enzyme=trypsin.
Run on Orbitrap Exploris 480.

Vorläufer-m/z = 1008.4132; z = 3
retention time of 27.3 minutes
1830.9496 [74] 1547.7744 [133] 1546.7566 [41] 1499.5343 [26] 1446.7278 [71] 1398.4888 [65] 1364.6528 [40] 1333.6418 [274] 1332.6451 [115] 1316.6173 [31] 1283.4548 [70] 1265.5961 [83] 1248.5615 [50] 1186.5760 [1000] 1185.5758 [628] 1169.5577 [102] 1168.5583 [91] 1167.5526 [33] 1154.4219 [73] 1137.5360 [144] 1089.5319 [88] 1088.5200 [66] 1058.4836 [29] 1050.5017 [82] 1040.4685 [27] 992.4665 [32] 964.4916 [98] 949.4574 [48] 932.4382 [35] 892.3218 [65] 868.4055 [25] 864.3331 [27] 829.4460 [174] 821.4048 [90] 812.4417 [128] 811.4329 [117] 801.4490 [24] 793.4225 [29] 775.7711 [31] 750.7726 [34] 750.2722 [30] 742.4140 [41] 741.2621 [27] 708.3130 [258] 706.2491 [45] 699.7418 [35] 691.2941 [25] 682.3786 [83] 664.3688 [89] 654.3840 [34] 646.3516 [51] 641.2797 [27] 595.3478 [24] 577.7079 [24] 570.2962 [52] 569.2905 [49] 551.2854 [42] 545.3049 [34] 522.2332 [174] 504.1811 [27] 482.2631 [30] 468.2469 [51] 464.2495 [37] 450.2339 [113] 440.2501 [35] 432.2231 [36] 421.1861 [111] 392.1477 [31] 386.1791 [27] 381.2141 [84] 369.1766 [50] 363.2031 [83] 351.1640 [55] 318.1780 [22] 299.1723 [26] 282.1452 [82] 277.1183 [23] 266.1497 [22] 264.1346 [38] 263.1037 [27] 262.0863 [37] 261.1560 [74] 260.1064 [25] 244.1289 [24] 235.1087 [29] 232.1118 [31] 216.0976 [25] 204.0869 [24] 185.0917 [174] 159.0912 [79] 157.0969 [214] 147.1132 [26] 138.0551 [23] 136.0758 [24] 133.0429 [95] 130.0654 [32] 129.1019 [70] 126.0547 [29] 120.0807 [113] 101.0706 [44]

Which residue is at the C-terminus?
K, lysine.

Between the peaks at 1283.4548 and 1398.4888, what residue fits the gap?
Measured gap 115.0340 versus residue mass 115.0269: a match to aspartate (D).

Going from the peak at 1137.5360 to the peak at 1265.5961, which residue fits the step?
Taking the difference yields 128.0601, in agreement with glutamine (Q), residue mass 128.0586.

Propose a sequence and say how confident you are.
GRGDC[+57.0215]C[+57.0215]WDFEDTC[+57.0215]VQSTQIWTC[+57.0215]NK
Assignment confidence: confident, 99%

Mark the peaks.
708.3130 y5 | 522.2332 y4 | 1137.5360 y9 | 120.0807 imm. F | 421.1861 y3 | 133.0429 imm. C(cam) | 821.4048 y6 | 1265.5961 y10 | 1050.5017 y8 | 159.0912 imm. W | 261.1560 y2 | 1154.4219 b9 | 129.1019 y1-H2O | 1283.4548 b10 | 892.3218 b7 | 1398.4888 b11 | 1248.5615 y10-NH3 | 949.4574 y7 | 706.2491 b6 | 101.0706 imm. Q | 1364.6528 y11 | 699.7418 b11++ | 932.4382 y7-NH3 | 750.7726 b12++ 13C | 392.1477 int DFE | 750.2722 b12++ | 504.1811 b8++ | 386.1791 b4 | 741.2621 b12-H2O++ | 1499.5343 b12 | 147.1132 y1 | 691.2941 y5-NH3 | 244.1289 y2-NH3 | 577.7079 b9++
Apparently also in the isolation window: SPPSVTLFPPSTEELNGNK (2+, m/z 1007.50): 185.0917 b2 | 282.1452 b3 | 318.1780 y3 | 369.1766 b4 | 432.2231 y4 | 468.2469 b5 | 545.3049 y5 | 569.2905 b6 | 682.3786 b7 | 829.4460 b8 | 1088.5200 y10 | 1185.5758 y11 | 1332.6451 y12